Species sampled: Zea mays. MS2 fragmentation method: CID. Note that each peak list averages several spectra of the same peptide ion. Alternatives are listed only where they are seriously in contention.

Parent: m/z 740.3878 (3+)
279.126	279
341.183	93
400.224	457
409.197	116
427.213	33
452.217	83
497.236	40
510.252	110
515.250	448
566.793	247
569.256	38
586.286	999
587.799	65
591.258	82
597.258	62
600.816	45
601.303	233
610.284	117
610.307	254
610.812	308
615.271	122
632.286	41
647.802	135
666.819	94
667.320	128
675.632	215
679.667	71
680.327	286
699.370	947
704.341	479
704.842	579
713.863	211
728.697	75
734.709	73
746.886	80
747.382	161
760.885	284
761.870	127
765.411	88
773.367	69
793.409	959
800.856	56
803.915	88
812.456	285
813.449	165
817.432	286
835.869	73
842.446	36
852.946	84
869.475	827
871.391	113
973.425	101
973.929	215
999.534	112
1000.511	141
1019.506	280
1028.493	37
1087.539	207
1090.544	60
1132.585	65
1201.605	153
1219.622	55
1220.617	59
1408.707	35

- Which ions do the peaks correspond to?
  {"y3 +PQR": 400.224, "y4 +D": 515.250, "y5 +A": 586.286, "y6 +I": 699.370, "y7 +L": 812.456, "y8 +G": 869.475, "y9 +M": 1000.511, "y10 +S": 1087.539, "y11++ +L": 600.816, "y13++ +PE": 713.863, "b5": 452.217, "b7 +DI": 680.327, "b8 +L": 793.409, "b10 +PE": 1019.506, "b10++": 510.252, "b11 +L": 1132.585, "b11++": 566.793, "b12 +S": 1219.622, "b12++": 610.307, "b14++ +MG": 704.341, "b15++ +L": 760.885, "b16++ +I": 817.432, "b17++ +A": 852.946, "y4-H2O": 497.236, "y5-NH3": 569.256, "y6-H2O++": 341.183, "y13-H2O": 1408.707, "b12-H2O": 1201.605, "b12-H2O++": 601.303, "b13-H2O++": 666.819, "a8": 765.411, "precursor-NH3+++": 734.709, "internal-PELS": 427.213, "internal-PELSMG": 615.271, "b12++ isotope": 610.812, "b13-H2O++ isotope": 667.320, "b14++ isotope": 704.842, "y7 isotope": 813.449, "b12 isotope": 1220.617}

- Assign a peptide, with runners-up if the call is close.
  ASHGVDILPELSMGLIADPQR
Est. probability: 99%

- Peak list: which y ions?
  y3, y4, y5, y6, y7, y8, y9, y10, y11 and y13.

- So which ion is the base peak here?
  m/z 586.286 represents y5, namely the last 5 residues (ADPQR), charge 1+.

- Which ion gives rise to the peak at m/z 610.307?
  At m/z 610.307: b12++, corresponding to the first 12 residues (ASHGVDILPELS), charge 2+.

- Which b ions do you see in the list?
  b5, b7, b8, b10, b11, b12, b14, b15, b16 and b17.